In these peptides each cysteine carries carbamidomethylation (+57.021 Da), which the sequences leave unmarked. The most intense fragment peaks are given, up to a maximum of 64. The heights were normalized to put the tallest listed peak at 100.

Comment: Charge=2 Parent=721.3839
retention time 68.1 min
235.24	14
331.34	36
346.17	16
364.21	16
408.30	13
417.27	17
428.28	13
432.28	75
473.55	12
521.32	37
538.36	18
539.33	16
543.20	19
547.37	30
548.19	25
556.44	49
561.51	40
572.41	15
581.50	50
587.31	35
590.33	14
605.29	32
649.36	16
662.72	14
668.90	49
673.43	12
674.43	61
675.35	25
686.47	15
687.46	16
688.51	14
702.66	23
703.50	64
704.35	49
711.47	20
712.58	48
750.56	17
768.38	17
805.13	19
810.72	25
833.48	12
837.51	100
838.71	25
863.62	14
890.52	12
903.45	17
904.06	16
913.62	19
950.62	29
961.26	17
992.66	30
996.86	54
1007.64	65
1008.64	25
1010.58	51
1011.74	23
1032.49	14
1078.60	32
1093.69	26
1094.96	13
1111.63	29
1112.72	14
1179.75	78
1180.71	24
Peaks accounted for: y3 +PSK 331.34 | y4 +T 432.28 | y5 +E 561.51 | y6 +L 674.43 | y7 +Y 837.51 | y8 +L 950.62 | y9 +G 1007.64 | y10 +A 1078.60 | y11 +T 1179.75 | b3 +VYT 364.21 | b6 +AGL 605.29 | b7 +Y 768.38 | b9 +LE 1010.58 | b10 +T 1111.63 | b3-18 346.17 | b4-18 417.27 | b8-18 863.62 | b9-18 992.66 | b10-18 1093.69 | a2 235.24 | precursor-18^2 712.58 | y6 iso1 675.35 | y7 iso1 838.71 | y9 iso1 1008.64 | b9 iso1 1011.74 | b10 iso1 1112.72 | y11 iso1 1180.71
Call: VYTAGLYLETPSK (confidence 99%)
PTMs: none | Elemental formula: C67H104N14O21 | Calculated monoisotopic mass: 1440.7500 Da | Precursor mass error: +2.2 ppm | Intensity explained: 52% | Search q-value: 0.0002 | Taxon: Myxococcus xanthus | Observed mass: 1440.753 Da | Stretches of unproven order: V1-Y2, P11-K13

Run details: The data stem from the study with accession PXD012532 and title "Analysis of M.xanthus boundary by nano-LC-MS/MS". Organism: Myxococcus xanthus DK 1622. Proteomics of Myxococcus xanthus colony boundaries formed between wild-type DK1622 and the incompatible immunity mutant ΔMXAN_0049 on agar plates. Cells from the boundary zone are compared with cells from non-boundary interaction zones (DK1622 against DK1622 and ΔMXAN_0049 against ΔMXAN_0049), with three biological replicates each. Colony cells at interaction zone scraped from CTT agar, sonicated in PBS, reduced/alkylated, filter desalted, trypsin in-solution digest, ZipTip C18; nano-LC C18 (Reprosil) 120 min gradient, LTQ Orbitrap Velos Pro, DDA top10 CID. Recorded for this sample: strain: DK1622; material: colony cells from interaction zone; medium: CTT agar (1.5%); pairing: wild type with wild type (non-boundary); genotype: wild type. Protein cleavage by trypsin. Fragmentation was carried out by CID, with LTQ Orbitrap Velos as the instrument. The fragment scans are low resolution (about ±0.5 m/z).